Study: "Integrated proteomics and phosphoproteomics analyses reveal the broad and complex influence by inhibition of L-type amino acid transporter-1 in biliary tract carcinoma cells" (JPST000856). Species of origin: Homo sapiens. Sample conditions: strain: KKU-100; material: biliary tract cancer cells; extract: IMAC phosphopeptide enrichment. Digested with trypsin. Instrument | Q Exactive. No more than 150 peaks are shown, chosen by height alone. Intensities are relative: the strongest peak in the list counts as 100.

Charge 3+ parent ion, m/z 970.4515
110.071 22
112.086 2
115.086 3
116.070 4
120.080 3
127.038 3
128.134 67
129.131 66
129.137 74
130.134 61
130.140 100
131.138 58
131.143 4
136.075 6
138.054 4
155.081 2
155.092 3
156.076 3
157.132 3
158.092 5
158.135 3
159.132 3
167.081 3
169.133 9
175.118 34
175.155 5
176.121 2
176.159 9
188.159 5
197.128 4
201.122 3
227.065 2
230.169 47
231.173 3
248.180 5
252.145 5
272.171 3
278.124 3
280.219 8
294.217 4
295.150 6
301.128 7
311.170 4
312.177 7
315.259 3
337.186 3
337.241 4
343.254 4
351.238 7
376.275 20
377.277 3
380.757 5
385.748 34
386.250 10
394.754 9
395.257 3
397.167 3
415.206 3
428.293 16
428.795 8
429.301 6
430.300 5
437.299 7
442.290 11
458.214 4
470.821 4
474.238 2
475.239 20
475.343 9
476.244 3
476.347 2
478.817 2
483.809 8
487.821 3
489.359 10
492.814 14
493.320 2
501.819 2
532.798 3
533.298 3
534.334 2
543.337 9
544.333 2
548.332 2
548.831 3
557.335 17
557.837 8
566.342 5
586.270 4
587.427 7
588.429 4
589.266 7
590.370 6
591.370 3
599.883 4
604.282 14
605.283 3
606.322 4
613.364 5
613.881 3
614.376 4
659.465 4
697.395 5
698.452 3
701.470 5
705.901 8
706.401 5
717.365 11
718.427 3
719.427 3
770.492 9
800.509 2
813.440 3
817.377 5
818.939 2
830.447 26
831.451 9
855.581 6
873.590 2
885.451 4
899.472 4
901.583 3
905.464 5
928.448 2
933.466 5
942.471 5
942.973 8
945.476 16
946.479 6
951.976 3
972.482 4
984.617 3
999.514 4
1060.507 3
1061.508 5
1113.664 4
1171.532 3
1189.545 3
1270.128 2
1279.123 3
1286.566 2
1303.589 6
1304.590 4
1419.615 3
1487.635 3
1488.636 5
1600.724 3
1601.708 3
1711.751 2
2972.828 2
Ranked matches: {"[TMT6plex]-K[TMT6plex]NS[Phospho]ITEIS[Phospho]DNEDDLLEYHR": 0.55, "[TMT6plex]-K[TMT6plex]NSIT[Phospho]EIS[Phospho]DNEDDLLEYHR": 0.45}
Observed mass: 2908.333 Da
Annotation under the best match:
* 110.071 = imm H
* 112.086 = imm R-17
* 128.134 = tag reporter
* 129.131 = tag reporter
* 129.137 = tag reporter
* 130.134 = tag reporter
* 130.140 = tag reporter
* 131.138 = tag reporter
* 131.143 = tag reporter
* 136.075 = imm Y
* 158.092 = y1-17
* 175.118 = y1
* 176.121 = y1 isotope
* 230.169 = whole tag
* 231.173 = whole tag isotope
* 294.217 = b1^2+
* 295.150 = y2-17
* 301.128 = YH internal
* 312.177 = y2
* 351.238 = b2^2+
* 385.748 = b3-98^2+
* 386.250 = b3-98^2+ isotope
* 442.290 = b4-98^2+
* 458.214 = y3-17
* 475.239 = y3
* 476.244 = y3 isotope
* 492.814 = b5-98^2+
* 493.320 = b5-98^2+ isotope
* 532.798 = b5-18^2+
* 533.298 = b5-18^2+ isotope
* 557.335 = b6-98^2+
* 557.837 = b6-98^2+ isotope
* 586.270 = y4-18
* 587.427 = b1
* 588.429 = b1 isotope
* 604.282 = y4
* 605.283 = y4 isotope
* 606.322 = b6^2+
* 613.881 = b7-98^2+
* 701.470 = b2
* 717.365 = y5
* 770.492 = b3-98
* 830.447 = y6
* 831.451 = y6 isotope
* 928.448 = y7-17
* 945.476 = y7
* 946.479 = y7 isotope
* 984.617 = b5-98
* 1060.507 = y8
* 1113.664 = b6-98
* 1171.532 = y9-18
* 1189.545 = y9
* 1286.566 = y10-17
* 1303.589 = y10
* 1304.590 = y10 isotope
* 1487.635 = y12-98
* 1488.636 = y12-98 isotope
* 1600.724 = y13-98